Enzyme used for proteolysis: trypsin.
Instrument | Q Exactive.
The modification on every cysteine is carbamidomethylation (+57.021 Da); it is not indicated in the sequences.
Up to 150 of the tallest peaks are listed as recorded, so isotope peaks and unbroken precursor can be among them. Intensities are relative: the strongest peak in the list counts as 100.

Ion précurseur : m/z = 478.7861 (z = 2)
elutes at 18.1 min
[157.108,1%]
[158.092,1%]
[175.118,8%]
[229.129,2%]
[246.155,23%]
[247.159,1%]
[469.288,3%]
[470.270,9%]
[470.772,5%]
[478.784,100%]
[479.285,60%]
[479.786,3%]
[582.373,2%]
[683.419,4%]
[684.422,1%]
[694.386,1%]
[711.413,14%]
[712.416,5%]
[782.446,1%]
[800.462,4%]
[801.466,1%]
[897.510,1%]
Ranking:
  RKPVTEAR | 0.75
Annotation:
y1-18: 157.108
y1-17: 158.092
y1: 175.118
y2-17: 229.129
y2: 246.155
y2 M+1: 247.159
precursor-17^2: 470.270
precursor-17^2 M+1: 470.772
precursor^2: 478.784
precursor^2 M+1: 479.285
precursor^2 M+2: 479.786
b5: 582.373
a6: 683.419
a6 M+1: 684.422
b6-17: 694.386
b6: 711.413
b6 M+1: 712.416
b7: 782.446
y7: 800.462
y7 M+1: 801.466